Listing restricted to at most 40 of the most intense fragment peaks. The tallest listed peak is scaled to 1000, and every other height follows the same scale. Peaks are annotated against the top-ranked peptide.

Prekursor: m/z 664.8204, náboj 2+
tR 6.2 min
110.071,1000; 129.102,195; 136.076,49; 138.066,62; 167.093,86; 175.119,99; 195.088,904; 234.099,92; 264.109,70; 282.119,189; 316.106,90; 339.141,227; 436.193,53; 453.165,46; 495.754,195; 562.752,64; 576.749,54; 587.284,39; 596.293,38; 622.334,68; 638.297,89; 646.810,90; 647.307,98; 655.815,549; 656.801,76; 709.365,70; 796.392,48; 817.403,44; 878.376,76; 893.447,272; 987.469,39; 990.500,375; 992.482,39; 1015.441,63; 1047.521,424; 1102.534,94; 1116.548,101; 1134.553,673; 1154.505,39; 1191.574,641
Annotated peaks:
mz,ion
175.119,y1
622.334,y6
709.365,y7
796.392,y8
893.447,y9
990.500,y10
495.754,y10²⁺
1047.521,y11
1134.553,y12
1191.574,y13
596.293,y13²⁺
195.088,b2
282.119,b3
339.141,b4
436.193,b5
878.376,b11
1116.548,y12-H2O
587.284,y13-H2O²⁺
264.109,b3-H2O
167.093,a2
655.815,precursor-H2O²⁺
110.071,imm H
136.076,imm Y
Top hit: HGSGPPSSGGGLYR
P(correct): 0.99
Backbone bonds with an ion: 10 of 13
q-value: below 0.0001
Source protein: Chromobox protein homolog 8 (CBX8, Q9HC52)
Position in protein: 309-322
Taxon: Homo sapiens
Measured neutral mass: 1327.626 Da
Order taken from the database: L12-Y13

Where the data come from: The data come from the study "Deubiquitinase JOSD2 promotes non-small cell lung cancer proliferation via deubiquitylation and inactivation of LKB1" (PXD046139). The sample comes from Homo sapiens. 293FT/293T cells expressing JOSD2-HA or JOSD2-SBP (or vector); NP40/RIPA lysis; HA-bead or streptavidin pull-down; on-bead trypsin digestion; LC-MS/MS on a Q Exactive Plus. Sample details: material: cell lysate affinity pull-down. Protein digestion was performed with trypsin. Tandem mass spectra were obtained on Q Exactive Plus by means of HCD fragmentation.